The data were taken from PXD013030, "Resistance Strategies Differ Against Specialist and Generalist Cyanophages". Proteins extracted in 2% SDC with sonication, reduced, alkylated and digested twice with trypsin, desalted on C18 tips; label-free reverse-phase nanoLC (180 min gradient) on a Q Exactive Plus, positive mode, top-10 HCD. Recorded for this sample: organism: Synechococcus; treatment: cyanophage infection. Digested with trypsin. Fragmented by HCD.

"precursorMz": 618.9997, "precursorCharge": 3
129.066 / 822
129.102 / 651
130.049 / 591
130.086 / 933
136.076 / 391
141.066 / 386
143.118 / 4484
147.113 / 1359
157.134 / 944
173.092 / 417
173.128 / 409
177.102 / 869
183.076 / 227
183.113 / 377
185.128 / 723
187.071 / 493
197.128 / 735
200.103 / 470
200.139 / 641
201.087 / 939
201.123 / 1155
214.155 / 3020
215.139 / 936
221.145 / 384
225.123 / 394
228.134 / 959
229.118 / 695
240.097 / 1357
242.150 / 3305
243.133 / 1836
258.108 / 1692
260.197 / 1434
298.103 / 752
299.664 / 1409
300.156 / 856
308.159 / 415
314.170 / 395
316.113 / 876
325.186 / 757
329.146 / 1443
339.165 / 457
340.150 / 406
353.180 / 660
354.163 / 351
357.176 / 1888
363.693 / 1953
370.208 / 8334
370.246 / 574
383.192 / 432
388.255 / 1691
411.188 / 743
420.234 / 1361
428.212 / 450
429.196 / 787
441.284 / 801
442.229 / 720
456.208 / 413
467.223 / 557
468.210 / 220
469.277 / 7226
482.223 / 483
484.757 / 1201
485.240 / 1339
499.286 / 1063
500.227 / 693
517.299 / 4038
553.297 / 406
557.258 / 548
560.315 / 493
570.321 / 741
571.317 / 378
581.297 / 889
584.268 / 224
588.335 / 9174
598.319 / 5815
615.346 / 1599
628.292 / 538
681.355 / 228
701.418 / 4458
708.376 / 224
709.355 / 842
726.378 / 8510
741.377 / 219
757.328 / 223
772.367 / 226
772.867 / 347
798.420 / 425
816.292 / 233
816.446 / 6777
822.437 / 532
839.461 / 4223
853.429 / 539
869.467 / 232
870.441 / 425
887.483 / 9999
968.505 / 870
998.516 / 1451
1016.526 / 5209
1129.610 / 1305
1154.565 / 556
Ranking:
#1 (+57.02)-LAQVEQLEADLAEQLK, 55%
#2 another sequence or form, 45%
Neutral mass: 1853.977 Da
Annotated peaks:
m/z 147.113: y1
m/z 260.197: y2
m/z 388.255: y3
m/z 517.299: y4
m/z 588.335: y5
m/z 701.418: y6
m/z 816.446: y7
m/z 887.483: y8
m/z 1016.526: y9
m/z 1129.610: y10
m/z 242.150: b2
m/z 370.208: b3
m/z 469.277: b4
m/z 598.319: b5
m/z 726.378: b6
m/z 839.461: b7
m/z 968.505: b8
m/z 1154.565: b10
m/z 129.102: y1-H2O
m/z 130.086: y1-NH3
m/z 370.246: y3-H2O
m/z 499.286: y4-H2O
m/z 570.321: y5-H2O
m/z 869.467: y8-H2O
m/z 998.516: y9-H2O
m/z 798.420: y14-H2O^2+
m/z 353.180: b3-NH3
m/z 581.297: b5-NH3
m/z 709.355: b6-NH3
m/z 822.437: b7-NH3
m/z 143.118: a1
m/z 214.155: a2
m/z 441.284: a4
m/z 157.134: internal-LA-CO
m/z 173.092: internal-EA-CO
m/z 183.076: internal-EA-H2O
m/z 185.128: internal-LA
m/z 187.071: internal-AD
m/z 200.103: internal-AQ
m/z 200.139: internal-QV-CO
m/z 201.087: internal-EA
m/z 201.123: internal-VE-CO
m/z 215.139: internal-LE-CO
m/z 225.123: internal-LE-H2O
m/z 228.134: internal-QV
m/z 229.118: internal-VE
m/z 240.097: internal-EQ-H2O
m/z 243.133: internal-LE
m/z 258.108: internal-EQ
m/z 298.103: internal-EAD-H2O
m/z 300.156: internal-ADL
m/z 314.170: internal-LEA
m/z 316.113: internal-EAD
m/z 329.146: internal-AEQ
m/z 339.165: internal-QVE-H2O
m/z 357.176: internal-QVE
m/z 428.212: internal-AQVE
m/z 429.196: internal-LEAD
m/z 442.229: internal-QLEA